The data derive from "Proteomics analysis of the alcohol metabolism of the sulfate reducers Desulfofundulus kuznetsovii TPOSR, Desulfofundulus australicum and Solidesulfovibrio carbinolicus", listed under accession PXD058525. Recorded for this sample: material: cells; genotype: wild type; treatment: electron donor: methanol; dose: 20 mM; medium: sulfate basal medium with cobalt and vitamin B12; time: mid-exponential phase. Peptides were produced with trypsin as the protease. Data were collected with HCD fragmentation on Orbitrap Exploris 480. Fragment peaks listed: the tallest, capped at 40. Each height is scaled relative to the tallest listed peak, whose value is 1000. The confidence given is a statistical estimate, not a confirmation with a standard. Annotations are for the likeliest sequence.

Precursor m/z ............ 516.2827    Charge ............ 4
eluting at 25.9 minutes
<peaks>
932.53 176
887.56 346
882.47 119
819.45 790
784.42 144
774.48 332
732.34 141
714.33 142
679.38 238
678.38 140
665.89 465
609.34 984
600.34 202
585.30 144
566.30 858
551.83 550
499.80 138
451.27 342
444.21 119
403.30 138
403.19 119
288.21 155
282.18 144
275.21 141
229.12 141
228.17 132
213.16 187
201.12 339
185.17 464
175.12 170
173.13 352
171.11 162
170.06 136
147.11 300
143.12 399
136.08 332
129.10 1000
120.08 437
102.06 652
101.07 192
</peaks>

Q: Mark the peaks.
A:
ion	m/z
y(1) +K	147.11
y(2) +K	275.21
y(3) +K	403.30
y(6) +EEI	774.48
y(7) +I	887.56
y(9) 2+ +SQ	551.83
y(10) 2+ +D	609.34
y(11) 2+ +I	665.89
b(2) +VT	201.12
b(7)	732.34
y(1)-H2O	129.10
y(8)-NH3 2+	499.80
y(10)-H2O 2+	600.34
b(3)-H2O	282.18
b(6)-H2O	585.30
b(7)-H2O	714.33
a(2)	173.13
int(TVSD)	403.19
int(IDSQ)	444.21
imm. Q	101.07
imm. E	102.06

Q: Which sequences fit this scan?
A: {"VTVSDTEIDSQIEEIKKK": "99%"}

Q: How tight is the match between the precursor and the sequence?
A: Expected m/z 516.2783; deviation +8.5 ppm.

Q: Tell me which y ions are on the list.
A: y1, y2, y3, y6, y7, y9, y10 and y11.